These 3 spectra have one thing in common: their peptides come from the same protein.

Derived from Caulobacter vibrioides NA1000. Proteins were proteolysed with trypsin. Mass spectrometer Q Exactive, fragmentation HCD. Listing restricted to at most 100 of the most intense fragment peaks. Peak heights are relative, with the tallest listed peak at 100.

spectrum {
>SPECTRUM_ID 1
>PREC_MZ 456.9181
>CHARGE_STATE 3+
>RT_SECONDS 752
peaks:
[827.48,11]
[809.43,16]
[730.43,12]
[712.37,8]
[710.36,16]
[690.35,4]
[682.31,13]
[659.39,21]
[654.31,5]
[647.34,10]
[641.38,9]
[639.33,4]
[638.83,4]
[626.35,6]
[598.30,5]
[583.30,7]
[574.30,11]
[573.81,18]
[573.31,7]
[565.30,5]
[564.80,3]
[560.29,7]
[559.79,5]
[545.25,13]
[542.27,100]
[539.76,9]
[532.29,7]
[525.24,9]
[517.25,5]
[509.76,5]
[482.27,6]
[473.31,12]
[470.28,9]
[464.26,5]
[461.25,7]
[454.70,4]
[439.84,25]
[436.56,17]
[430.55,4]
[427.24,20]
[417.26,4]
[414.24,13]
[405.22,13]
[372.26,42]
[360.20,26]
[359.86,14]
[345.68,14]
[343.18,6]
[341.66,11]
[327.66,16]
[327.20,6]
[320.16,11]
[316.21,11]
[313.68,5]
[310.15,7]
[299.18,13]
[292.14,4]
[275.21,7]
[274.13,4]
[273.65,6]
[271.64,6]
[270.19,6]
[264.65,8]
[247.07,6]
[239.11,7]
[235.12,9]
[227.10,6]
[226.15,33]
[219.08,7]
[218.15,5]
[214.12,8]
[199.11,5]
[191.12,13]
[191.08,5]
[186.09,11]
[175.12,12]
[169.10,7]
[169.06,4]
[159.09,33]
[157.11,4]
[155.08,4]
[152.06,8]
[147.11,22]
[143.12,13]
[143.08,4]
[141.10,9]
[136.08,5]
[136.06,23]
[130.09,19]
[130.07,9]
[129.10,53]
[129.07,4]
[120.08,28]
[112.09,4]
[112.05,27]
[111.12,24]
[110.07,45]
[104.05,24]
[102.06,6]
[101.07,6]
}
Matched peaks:
| m/z | ion |
|---|---|
| 101.07 | imm. Q |
| 112.09 | imm. R-NH3 |
| 129.10 | y1-H2O+ |
| 130.09 | y1-NH3+ |
| 147.11 | y1+ |
| 159.09 | imm. W |
| 214.12 | b4++ |
| 271.64 | b5++ |
| 275.21 | y2+ |
| 299.18 | b3+ |
| 320.16 | b6++ |
| 327.20 | int. TPK |
| 372.26 | y3+ |
| 414.24 | y7++ |
| 427.24 | b4+ |
| 473.31 | y4+ |
| 525.24 | b5-NH3+ |
| 542.27 | b5+ |
| 639.33 | b6+ |
| 641.38 | y5-H2O+ |
| 659.39 | y5+ |
| 710.36 | b7+ |
| 730.43 | y6+ |
| 827.48 | y7+ |
Plausible peptides: {"RAAQDPAWTPKK": "high"}
Another precursor seems to contribute: GREMAHPELGM[Oxidation]K (3+), giving y4+ 464.26, b5+ 545.25, b6+ 682.31, y6+ 690.35

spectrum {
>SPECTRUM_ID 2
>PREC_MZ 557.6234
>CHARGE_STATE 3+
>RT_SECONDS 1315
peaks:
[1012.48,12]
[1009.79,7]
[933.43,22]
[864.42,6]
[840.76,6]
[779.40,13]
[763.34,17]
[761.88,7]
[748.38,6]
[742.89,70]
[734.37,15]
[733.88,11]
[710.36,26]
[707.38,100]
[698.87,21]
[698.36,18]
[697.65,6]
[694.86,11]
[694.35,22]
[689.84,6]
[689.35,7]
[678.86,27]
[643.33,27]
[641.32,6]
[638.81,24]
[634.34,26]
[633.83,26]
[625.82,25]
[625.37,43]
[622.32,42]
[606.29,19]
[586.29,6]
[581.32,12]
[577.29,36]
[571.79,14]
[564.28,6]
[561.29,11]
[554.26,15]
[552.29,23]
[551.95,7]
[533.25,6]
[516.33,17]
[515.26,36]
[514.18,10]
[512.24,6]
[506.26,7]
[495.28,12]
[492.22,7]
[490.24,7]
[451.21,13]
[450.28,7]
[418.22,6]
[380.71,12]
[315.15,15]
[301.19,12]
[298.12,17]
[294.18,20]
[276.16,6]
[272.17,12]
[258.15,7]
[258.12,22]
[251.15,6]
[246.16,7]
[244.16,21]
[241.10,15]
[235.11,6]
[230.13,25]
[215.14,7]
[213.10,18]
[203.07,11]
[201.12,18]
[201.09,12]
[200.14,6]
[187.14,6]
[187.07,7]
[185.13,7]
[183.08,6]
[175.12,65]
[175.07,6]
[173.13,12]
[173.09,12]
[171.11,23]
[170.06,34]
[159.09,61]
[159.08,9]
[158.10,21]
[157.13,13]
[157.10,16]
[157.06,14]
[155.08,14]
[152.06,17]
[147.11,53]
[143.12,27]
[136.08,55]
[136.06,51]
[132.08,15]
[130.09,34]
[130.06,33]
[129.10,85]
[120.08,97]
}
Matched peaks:
| m/z | ion |
|---|---|
| 129.10 | y1-H2O+ |
| 130.09 | y1-NH3+ |
| 147.11 | y1+ |
| 159.09 | imm. W |
| 230.13 | a2+ |
| 258.12 | b2+ |
| 315.15 | b3+ |
| 380.71 | y6++ |
| 506.26 | y9-H2O++ |
| 514.18 | int. PGDED |
| 515.26 | y9++ |
| 516.33 | y4+ |
| 551.95 | precursor-NH3+++ |
| 571.79 | y10++ |
| 622.32 | y11++ |
| 678.86 | y12++ |
| 698.36 | y13-H2O++ |
| 698.87 | y13-NH3++ |
| 707.38 | y13++ |
| 733.88 | y14-H2O++ |
| 734.37 | b13++ |
| 742.89 | y14++ |
| 1012.48 | y9-NH3+ |
Plausible peptides: {"WAGLTLPGDEDRRGK": "high"}

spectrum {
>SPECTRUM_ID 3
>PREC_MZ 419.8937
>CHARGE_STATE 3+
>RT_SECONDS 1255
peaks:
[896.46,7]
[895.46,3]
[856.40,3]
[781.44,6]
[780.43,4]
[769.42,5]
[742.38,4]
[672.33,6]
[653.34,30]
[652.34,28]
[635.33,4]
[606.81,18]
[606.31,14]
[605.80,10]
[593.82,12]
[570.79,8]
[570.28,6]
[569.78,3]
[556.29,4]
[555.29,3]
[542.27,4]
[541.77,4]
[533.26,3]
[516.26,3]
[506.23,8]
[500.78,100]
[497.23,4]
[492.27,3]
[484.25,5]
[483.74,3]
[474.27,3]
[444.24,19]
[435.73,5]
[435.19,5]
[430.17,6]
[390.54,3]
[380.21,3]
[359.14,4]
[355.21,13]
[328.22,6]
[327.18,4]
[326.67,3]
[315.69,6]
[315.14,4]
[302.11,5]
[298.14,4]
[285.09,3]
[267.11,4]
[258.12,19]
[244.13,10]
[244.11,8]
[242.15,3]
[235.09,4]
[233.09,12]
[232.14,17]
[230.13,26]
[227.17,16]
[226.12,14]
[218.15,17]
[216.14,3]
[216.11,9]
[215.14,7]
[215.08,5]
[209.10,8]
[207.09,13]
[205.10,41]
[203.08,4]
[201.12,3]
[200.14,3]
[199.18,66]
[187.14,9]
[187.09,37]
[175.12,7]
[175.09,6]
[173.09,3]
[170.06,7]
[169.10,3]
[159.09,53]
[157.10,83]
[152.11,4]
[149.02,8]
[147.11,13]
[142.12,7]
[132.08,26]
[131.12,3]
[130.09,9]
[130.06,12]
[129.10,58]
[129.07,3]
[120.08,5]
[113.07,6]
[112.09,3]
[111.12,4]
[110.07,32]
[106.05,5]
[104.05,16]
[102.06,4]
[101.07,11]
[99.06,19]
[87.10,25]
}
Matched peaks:
| m/z | ion |
|---|---|
| 101.07 | imm. Q |
| 102.06 | imm. E |
| 112.09 | imm. R-NH3 |
| 159.09 | imm. W |
| 175.12 | y1+ |
| 230.13 | a2+ |
| 232.14 | y2+ |
| 258.12 | b2+ |
| 315.69 | y5++ |
| 380.21 | y6++ |
| 435.73 | y7-NH3++ |
| 444.24 | y7++ |
| 474.27 | y4+ |
| 492.27 | y8-NH3++ |
| 500.78 | y8++ |
| 593.82 | y9++ |
| 742.38 | y6-NH3+ |
Plausible peptides: {"AWLQERIEGR": "high"}

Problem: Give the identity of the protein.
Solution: 2-oxoglutarate dehydrogenase E1 component (sucA, A0A0H3C4B5).

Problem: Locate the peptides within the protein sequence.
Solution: RAAQDPAWTPKK (60-71), AWLQERIEGR (213-222), WAGLTLPGDEDRRGK (574-588).

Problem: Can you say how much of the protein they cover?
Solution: They cover 37 of 987 residues (4%).